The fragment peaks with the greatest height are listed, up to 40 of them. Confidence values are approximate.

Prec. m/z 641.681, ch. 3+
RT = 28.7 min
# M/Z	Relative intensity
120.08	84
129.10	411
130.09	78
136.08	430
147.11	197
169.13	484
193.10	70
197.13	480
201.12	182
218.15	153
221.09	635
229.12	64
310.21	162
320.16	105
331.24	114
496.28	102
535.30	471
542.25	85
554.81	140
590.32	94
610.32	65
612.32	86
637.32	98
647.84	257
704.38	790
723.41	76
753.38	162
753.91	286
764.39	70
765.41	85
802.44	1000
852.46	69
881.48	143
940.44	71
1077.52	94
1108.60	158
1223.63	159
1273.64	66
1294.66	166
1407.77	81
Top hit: YGVPVIADGGIKYSGDIAK - 99%
Chemical formula: C88H139N21O27
Intensity explained: 89%
Backbone bonds with an ion: 13 of 18
Precursor neutral mass: 1922.021 Da
Ions assigned: y1 at 147.11, y2 at 218.15, y3 at 331.24, y6 at 590.32, y7 at 753.38, y8 at 881.48, y11 at 1108.60, y11^2 at 554.81, y12 at 1223.63, y12^2 at 612.32, y13 at 1294.66, y13^2 at 647.84, y14^2 at 704.38, y15^2 at 753.91, y16^2 at 802.44, y16^3 at 535.30, b2 at 221.09, b3 at 320.16, y1-H2O at 129.10, y1-NH3 at 130.09, y2-NH3 at 201.12, a2 at 193.10, int VP-CO at 169.13, int VP at 197.13, int DI at 229.12, int PVI at 310.21, int PVIAD at 496.28, Imm-Y at 136.08

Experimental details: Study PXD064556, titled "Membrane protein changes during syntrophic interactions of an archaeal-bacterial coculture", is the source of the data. The study covers Nitratidesulfovibrio vulgaris str. Hildenborough and Methanococcus maripaludis S2. The sample: treatment: monoculture; material: whole cells; medium: CCMA medium, anaerobic, 37 °C; time: stationary phase. Proteolysis was carried out with trypsin. Data were collected with HCD fragmentation on Orbitrap Exploris 480.